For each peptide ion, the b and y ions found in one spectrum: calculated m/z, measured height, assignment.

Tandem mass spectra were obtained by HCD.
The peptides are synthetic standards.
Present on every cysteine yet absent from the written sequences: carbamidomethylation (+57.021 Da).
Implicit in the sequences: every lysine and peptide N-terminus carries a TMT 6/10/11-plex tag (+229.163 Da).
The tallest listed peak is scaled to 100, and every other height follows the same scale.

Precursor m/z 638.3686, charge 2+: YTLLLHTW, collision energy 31
205.0972:4 <y1+>
306.1448:13 <y2+>
393.2336:3 <b1+>
443.2037:9 <y3+>
485.7998:30 <b6++>
494.2812:4 <b2+>
536.3236:37 <b7++>
556.2878:1 <y4+>
607.3653:19 <b3+>
720.4493:61 <b4+>
833.5334:100 <b5+>
970.5923:6 <b6+>

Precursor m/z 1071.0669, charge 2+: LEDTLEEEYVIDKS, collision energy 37
343.2543:26 <b1+>
463.3078:100 <y2+>
472.2969:25 <b2+>
578.3347:27 <y3+>
587.3238:77 <b3+>
688.3715:27 <b4+>
691.4188:25 <y4+>
790.4872:11 <y5+>
801.4556:21 <b5+>
930.4982:21 <b6+>
953.5505:10 <y6+>
1018.5457:6 <b13++>
1059.5408:17 <b7+>
1082.5931:6 <y7+>
1188.5834:24 <b8+>
1211.6357:6 <y8+>
1340.6783:4 <y9+>
1351.6466:13 <b9+>
1450.7151:7 <b10+>
1453.7623:2 <y10+>
1554.8101:4 <y11+>
1563.7992:2 <b11+>
1669.8370:1 <y12+>
1678.8260:3 <b12+>

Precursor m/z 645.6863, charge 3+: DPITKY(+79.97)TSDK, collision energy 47
345.1971:100 <b1+>
376.2757:49 <y1+>
442.2499:12 <b2+>
491.3027:10 <y2+>
507.3234:4 <b5++>
555.3340:13 <b3+>
578.3347:13 <y3+>
656.3817:5 <b4+>
679.3824:11 <y4+>
690.8624:2 <y7++>
780.3915:2 <b9++>
795.9308:3 <y9++>
922.4120:6 <y5+>

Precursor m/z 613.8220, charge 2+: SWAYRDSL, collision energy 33
132.1019:8 <y1+>
219.1339:16 <y2+>
317.2022:23 <b1+>
334.1609:4 <y3+>
447.2452:32 <b5++>
490.2620:4 <y4+>
503.2816:18 <b2+>
504.7587:100 <b6++>
548.2747:23 <b7++>
574.3187:42 <b3+>
653.3253:6 <y5+>
724.3624:13 <y6+>
737.3820:29 <b4+>
910.4418:20 <y7+>

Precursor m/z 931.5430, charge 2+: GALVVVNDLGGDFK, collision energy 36
287.1917:12 <b1+>
358.2288:40 <b2+>
376.2757:26 <y1+>
471.3128:78 <b3+>
523.3442:82 <y2+>
570.3813:100 <b4+>
638.3711:7 <y3+>
669.4497:67 <b5+>
695.3926:11 <y4+>
752.4140:27 <y5+>
768.5181:27 <b6+>
865.4981:41 <y6+>
882.5610:9 <b7+>
980.5250:12 <y7+>
997.5880:36 <b8+>
1094.5680:26 <y8+>
1110.6720:8 <b9+>
1167.6935:4 <b10+>
1193.6364:27 <y9+>
1224.7150:2 <b11+>
1292.7048:25 <y10+>
1339.7419:15 <b12+>
1391.7732:10 <y11+>
1486.8103:2 <b13+>
1504.8573:6 <y12+>
1575.8944:2 <y13+>

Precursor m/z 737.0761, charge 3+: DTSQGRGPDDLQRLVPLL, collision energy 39
132.1019:2 <y1+>
245.1860:13 <y2+>
342.2387:25 <y3+>
345.1971:32 <b1+>
437.7326:25 <b6++>
446.2448:8 <b2+>
466.2434:8 <b7++>
514.7698:2 <b8++>
533.2769:14 <b3+>
572.2832:68 <b9++>
629.7967:100 <b10++>
661.3354:14 <b4+>
686.3387:20 <b11++>
710.4923:3 <y6+>
718.3569:12 <b5+>
750.3680:14 <b12++>
838.5509:6 <y7+>
882.4918:3 <y16++>
933.0156:18 <y17++>
934.4948:5 <b15++>
951.6349:31 <y8+>
1066.6619:23 <y9+>
1278.7416:4 <y11+>
1335.7631:11 <y12+>

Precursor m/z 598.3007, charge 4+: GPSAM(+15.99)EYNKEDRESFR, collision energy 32
175.1190:17 <y1+>
347.6852:83 <y5++>
405.1987:100 <y6++>
524.9371:67 <y10+++>
542.3136:33 <b4+>
791.4028:17 <b10++>

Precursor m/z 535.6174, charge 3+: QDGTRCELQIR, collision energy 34
175.1190:57 <y1+>
288.2030:17 <y2+>
358.2288:6 <b1+>
394.2166:13 <b5++>
409.7131:5 <y6++>
416.2616:8 <y3+>
473.2557:82 <b2+>
529.3456:21 <y4+>
530.2772:31 <b3+>
538.7532:29 <b7++>
566.7982:100 <y9++>
595.2953:12 <b8++>
631.3249:8 <b4+>
658.3882:10 <y5+>
659.3246:41 <b9++>
715.8666:10 <b10++>
818.4189:12 <y6+>

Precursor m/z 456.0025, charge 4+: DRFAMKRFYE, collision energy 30
148.0604:37 <y1+>
251.1528:57 <b2++>
311.1237:18 <y2+>
345.1971:57 <b1+>
360.2055:8 <b4++>
403.2389:25 <b6+++>
455.2726:16 <b7+++>
486.2792:10 <y5++>
492.9376:100 <y9+++>
551.7995:41 <y6++>
587.3181:58 <y7++>
660.8522:54 <y8++>

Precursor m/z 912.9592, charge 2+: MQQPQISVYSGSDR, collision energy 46
175.1190:83 <y1+>
290.1459:6 <y2+>
361.2107:100 <b1+>
377.1779:2 <y3+>
392.1852:1 <y7++>
434.1994:11 <y4+>
489.2693:87 <b2+>
521.2314:11 <y5+>
617.3278:65 <b3+>
684.2947:8 <y6+>
714.3806:4 <b4+>
783.3632:5 <y7+>
842.4392:16 <b5+>
870.3952:8 <y8+>
955.5233:3 <b6+>
983.4792:4 <y9+>
1042.5553:3 <b7+>
1111.5378:1 <y10+>
1208.5906:8 <y11+>